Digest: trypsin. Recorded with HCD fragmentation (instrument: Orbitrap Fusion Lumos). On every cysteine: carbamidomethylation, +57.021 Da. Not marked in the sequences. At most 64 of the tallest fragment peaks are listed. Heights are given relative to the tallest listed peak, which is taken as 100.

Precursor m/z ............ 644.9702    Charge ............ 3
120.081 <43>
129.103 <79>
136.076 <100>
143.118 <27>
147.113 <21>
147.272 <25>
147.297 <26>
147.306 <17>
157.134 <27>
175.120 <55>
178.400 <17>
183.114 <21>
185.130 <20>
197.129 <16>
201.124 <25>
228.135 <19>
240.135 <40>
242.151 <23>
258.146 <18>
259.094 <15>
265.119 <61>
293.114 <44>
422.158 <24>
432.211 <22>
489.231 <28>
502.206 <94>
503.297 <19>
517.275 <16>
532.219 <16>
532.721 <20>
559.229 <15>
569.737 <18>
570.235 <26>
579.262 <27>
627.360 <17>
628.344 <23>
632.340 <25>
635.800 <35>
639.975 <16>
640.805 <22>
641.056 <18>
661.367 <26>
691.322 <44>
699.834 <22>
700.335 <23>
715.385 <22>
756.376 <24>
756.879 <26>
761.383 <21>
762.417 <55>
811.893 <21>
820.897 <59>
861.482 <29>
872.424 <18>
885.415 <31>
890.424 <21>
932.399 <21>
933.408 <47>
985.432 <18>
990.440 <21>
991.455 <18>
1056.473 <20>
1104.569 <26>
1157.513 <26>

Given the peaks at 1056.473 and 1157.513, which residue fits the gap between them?
Here the gap is 101.040, a match for threonine (T) with its residue mass of 101.048.

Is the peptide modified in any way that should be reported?
No.

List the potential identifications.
{"YEELQLTAGNHCDNLR": "99%"}

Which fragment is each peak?
136.08 Y immonium
175.12 y1
265.12 a2
293.11 b2
422.16 b3
517.28 y4
579.26 y10^2+
635.80 y11^2+
691.32 y12-17^2+
699.83 y12^2+
700.34 y12^2+ isotope
756.38 y13^2+
756.88 y13^2+ isotope
811.89 y14-18^2+
820.90 y14^2+
885.42 y15^2+
985.43 y8
1056.47 y9
1157.51 y10

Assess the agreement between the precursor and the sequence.
Calculation gives m/z 644.9671, hence an error of +4.8 ppm.

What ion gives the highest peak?
m/z 136.076 is Y immonium: the immonium ion of tyrosine.

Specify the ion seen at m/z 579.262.
The peak at m/z 579.262 is the ion y10^2+, which here means the last 10 residues (TAGNHCDNLR), charge 2+.

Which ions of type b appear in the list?
b2 and b3.